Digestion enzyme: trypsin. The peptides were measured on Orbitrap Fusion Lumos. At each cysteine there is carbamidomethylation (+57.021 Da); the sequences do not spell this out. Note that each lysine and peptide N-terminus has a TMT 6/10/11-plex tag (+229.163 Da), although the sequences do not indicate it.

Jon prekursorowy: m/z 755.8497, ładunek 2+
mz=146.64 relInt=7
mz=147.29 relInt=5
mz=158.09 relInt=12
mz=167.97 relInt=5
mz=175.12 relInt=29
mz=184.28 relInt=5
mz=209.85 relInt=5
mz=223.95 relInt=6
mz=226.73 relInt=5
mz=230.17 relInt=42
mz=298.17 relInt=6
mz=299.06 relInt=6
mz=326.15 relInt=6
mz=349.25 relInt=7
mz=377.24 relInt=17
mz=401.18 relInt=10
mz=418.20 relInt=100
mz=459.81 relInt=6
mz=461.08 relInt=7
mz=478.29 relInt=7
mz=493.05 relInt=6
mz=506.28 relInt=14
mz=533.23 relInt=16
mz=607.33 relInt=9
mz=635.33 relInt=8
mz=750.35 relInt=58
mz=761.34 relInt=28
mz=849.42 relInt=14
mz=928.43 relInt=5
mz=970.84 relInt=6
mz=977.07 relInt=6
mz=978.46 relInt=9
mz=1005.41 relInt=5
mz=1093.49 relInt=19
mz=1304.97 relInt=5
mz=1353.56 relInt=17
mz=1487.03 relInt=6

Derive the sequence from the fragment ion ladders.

For the precursor at m/z 755.8497 in charge state 2+, the neutral mass is 1509.685 Da.

y ions read from the C-terminal end; the starting point is water plus a proton (19.018):
y1 175.12: +156.10 = R
y 418.20: +243.08 = a gap that could be D + Q, or E + N
y 533.23: +115.03 = D
y 761.34: +228.11 = a gap that could be D + L/I, or E + V, or M + P
y 1005.41: +244.07 = a gap that could be D + E, or M(+15.99) + P
From the last y ion up to MH+: 505.28 = a gap that could be E + F, after taking off the terminal +229.16

Reading from the N-terminal end, the b series starts at a proton (1.007):
b1 377.24: +376.23 = F with the terminal +229.16
b2 506.28: +129.04 = E
b3 635.33: +129.05 = E
b4 750.35: +115.02 = D
b5 849.42: +99.07 = V
b6 978.46: +129.04 = E
b7 1093.49: +115.03 = D

Putting the steps together: FEEDVED[243.08 Da]R. This is not a full sequence.

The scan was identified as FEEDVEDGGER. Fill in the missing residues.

- GGE: calculated 243.086, observed 243.08
The peptide's calculated mass is 1509.679 Da.

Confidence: 99%
Annotated peaks:
m/z 158.09: y_1-NH3
m/z 175.12: y_1
m/z 230.17: whole tag
m/z 349.25: a_1
m/z 377.24: b_1
m/z 401.18: y_4-NH3
m/z 418.20: y_4
m/z 478.29: a_2
m/z 506.28: b_2
m/z 533.23: y_5
m/z 607.33: a_3
m/z 635.33: b_3
m/z 750.35: b_4
m/z 761.34: y_7
m/z 849.42: b_5
m/z 978.46: b_6
m/z 1005.41: y_9
m/z 1093.49: b_7